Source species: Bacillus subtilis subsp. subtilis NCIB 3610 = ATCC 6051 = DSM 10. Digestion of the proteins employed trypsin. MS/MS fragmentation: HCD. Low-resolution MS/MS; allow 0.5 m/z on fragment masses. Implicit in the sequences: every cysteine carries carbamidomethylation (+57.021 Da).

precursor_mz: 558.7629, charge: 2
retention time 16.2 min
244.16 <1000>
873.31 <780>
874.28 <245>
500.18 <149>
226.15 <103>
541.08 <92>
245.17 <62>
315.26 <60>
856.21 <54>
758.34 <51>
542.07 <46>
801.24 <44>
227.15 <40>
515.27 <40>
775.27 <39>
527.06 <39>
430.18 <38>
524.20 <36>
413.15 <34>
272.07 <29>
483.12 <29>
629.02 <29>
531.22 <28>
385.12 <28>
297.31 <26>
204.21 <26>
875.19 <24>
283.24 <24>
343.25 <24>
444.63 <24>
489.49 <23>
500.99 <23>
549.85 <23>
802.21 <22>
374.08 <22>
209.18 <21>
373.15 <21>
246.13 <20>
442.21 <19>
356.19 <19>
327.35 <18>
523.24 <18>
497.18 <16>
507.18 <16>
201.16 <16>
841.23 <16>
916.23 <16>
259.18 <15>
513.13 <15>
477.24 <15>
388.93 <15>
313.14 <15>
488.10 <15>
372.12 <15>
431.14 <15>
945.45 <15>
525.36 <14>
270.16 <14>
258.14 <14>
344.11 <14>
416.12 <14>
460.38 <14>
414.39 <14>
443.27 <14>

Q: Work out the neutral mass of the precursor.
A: 1115.511 Da, the result of (m/z minus 1.00728) times 2.

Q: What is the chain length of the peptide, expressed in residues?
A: Residue count: 9.

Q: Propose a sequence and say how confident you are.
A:
  RDLDEEDPK, very strong

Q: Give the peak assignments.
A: {"y2-H2O": 226.15, "y2 or a2": 244.16, "b2": 272.07, "b3": 385.12, "b4-NH3": 483.12, "b4": 500.18, "b4 isotope": 500.99, "precursor-H2O^2+": 549.85, "b6": 758.34, "b7-NH3": 856.21, "b7": 873.31, "b7 isotope": 874.28}